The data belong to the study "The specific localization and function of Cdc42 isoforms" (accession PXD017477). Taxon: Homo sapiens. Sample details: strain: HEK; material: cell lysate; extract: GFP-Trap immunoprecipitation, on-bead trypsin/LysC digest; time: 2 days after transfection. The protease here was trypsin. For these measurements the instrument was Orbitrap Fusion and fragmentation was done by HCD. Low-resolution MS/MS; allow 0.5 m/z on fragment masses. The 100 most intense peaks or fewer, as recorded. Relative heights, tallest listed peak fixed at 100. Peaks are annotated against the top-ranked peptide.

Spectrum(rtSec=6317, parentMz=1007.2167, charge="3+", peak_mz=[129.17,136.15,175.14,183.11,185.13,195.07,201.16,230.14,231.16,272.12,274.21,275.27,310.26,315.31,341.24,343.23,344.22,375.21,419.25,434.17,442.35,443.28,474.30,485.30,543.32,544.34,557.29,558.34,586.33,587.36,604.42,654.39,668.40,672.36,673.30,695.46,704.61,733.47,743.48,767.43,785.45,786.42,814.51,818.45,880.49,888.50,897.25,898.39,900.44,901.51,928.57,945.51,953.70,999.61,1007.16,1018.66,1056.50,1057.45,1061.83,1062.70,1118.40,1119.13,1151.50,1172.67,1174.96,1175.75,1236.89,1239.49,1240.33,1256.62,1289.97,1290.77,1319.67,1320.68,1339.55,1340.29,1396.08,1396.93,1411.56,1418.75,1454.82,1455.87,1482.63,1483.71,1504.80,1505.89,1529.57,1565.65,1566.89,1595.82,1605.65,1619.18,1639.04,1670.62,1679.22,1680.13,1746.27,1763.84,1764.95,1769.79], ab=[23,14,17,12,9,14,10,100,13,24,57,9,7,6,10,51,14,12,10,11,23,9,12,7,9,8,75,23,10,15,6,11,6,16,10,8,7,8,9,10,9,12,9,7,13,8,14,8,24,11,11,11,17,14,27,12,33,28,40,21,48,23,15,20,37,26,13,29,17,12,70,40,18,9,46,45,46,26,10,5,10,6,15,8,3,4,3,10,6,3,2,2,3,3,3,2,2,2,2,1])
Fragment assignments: {"175.14": "y1", "230.14": "b2", "274.21": "y2", "315.31": "a3", "343.23": "b3", "442.35": "b4 or y4-H2O", "543.32": "b5", "557.29": "y5", "558.34": "y5 isotope", "654.39": "b6-H2O or y6-H2O", "672.36": "y6 or b6", "767.43": "b7-H2O or b14-H2O++", "785.45": "b7", "786.42": "y7", "880.49": "b8-H2O", "897.25": "y17++", "900.44": "y8", "901.51": "y8 isotope", "953.70": "y18++", "999.61": "y9", "1056.50": "y10", "1057.45": "y10 isotope", "1061.83": "y20++", "1118.40": "y21++", "1174.96": "y22++ or b22++", "1239.49": "y23++", "1256.62": "y12", "1289.97": "y24++", "1339.55": "y25++", "1396.08": "y26++", "1454.82": "b13", "1455.87": "b13 isotope"}
Top hit: TQIVTEIISEIRAPIVTVGVNNDPADVR
How sure: 99%
Modifications: none; Monoisotopic mass: 3018.6350 Da; Error: -2.2 ppm; Explained intensity: 55%; From protein: Condensin complex subunit 3 (NCAPG, Q9BPX3); Protein positions: 459-486; Species: Homo sapiens; Residues the ladder does not order: T1-Q2, E6-I7, S9-E10, R12-A13, P14-V16, T17-V18, N22-D23, P24-D26